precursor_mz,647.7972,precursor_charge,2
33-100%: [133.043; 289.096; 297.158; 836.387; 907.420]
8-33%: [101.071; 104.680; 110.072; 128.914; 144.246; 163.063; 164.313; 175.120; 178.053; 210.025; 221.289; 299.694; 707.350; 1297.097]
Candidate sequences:
1. AGC(+57.02)VAESTAVC(+71.04)R	less likely
Observed mass: 1293.580 Da
What each peak is:
907.420 → y8
289.096 → b3
836.387 → y7
133.043 → imm(C(cam))
707.350 → y6
175.120 → y1
101.071 → a2

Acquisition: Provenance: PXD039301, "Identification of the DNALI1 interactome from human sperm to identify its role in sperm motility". This one is from Homo sapiens. Sample details: material: sperm; treatment: anti-DNALI1 immunoprecipitation; extract: immunoprecipitate, in-gel digest. The proteins had been digested by trypsin. For these measurements the instrument was Orbitrap Fusion. Fragments with a clear isotope pattern were recalculated as singly charged ions.